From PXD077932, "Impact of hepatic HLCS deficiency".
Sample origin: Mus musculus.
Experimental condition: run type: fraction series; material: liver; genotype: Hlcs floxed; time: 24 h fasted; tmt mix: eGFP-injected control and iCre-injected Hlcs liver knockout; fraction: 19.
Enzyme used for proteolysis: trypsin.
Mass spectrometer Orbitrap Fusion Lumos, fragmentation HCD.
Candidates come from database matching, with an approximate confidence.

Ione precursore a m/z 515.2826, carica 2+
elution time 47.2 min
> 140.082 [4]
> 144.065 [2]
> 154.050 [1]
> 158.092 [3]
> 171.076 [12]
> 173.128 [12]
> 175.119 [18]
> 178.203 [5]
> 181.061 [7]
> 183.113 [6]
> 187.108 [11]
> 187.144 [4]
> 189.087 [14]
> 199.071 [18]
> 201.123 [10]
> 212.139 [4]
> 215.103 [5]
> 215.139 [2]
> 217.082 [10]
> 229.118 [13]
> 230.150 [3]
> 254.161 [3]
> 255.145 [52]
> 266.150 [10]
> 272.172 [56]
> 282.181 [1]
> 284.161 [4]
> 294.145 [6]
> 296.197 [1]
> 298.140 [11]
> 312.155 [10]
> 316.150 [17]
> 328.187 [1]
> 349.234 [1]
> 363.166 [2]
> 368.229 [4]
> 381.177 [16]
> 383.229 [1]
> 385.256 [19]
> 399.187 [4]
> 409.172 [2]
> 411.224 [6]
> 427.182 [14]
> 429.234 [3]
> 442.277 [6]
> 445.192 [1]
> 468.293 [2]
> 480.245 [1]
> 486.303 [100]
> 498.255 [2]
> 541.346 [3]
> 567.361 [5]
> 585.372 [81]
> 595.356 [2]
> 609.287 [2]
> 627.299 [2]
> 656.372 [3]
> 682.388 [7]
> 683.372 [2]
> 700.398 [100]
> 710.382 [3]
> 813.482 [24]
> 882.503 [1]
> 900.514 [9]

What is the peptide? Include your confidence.
ESLDVTIPR (confident, 99%)

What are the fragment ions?
700.398: y6, 486.303: y4, 585.372: y5, 272.172: y2, 255.145: y2-NH3, 813.482: y7, 385.256: y3, 199.071: b2-H2O, 175.119: y1, 316.150: internal SLD, 427.182: b4-H2O, 189.087: a2, 229.118: internal LD, 173.128: internal SL-CO, 298.140: internal SLD-H2O, 187.108: internal DV-CO, 201.123: internal SL, 312.155: b3-H2O, 217.082: b2, 900.514: y8, 682.388: y6-H2O, 183.113: internal SL-H2O, 567.361: y5-H2O, 215.103: internal DV, 187.144: internal TI-CO, 368.229: y3-NH3, 158.092: y1-NH3, 254.161: y2-H2O, 429.234: internal LDVT, 683.372: y6-NH3, 468.293: y4-H2O, 215.139: internal TI, 627.299: b6-H2O, 882.503: y8-H2O, 328.187: internal LDV, 445.192: b4

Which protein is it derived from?
Cytochrome P450 2C37 (Cyp2c37, P56654), residues 253 to 261 (shared; other genes: 2).

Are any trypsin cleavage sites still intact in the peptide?
Count: 0.

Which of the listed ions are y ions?
y1, y2, y3, y4, y5, y6, y7 and y8.